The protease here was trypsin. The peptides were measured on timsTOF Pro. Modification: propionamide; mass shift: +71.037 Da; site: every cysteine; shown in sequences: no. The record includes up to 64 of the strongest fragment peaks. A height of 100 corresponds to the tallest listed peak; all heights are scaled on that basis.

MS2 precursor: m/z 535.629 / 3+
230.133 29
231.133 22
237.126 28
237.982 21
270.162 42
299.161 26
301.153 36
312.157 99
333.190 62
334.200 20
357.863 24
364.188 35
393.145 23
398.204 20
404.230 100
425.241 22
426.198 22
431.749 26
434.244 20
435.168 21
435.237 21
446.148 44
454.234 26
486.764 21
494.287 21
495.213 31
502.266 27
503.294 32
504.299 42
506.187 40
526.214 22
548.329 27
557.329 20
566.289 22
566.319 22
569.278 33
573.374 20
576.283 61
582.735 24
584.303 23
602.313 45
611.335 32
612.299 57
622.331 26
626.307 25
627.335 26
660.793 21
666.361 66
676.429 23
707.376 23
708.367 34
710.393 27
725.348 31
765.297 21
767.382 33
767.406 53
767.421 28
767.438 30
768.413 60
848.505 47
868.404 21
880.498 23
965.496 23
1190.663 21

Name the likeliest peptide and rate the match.
- VSNPVDILTYVAWK | confident, 99%

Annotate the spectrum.
404.230 -> y3; 312.157 -> internal PVD; 666.361 -> y5; 333.190 -> y2; 612.299 -> b6; 767.406 -> y6; 301.153 -> b3; 364.188 -> internal TYV; 708.367 -> b7-17; 503.294 -> y4; 431.749 -> y7-18^2; 584.303 -> a6; 880.498 -> y7; 707.376 -> b7-18; 425.241 -> internal PVDI; 426.198 -> internal NPVD; 1190.663 -> y10-17; 398.204 -> b4

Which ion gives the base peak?
m/z: 404.230 | Ion: y3 | Description: the last 3 residues (AWK), charge 1+

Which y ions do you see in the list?
y2, y3, y4, y5, y6 and y7.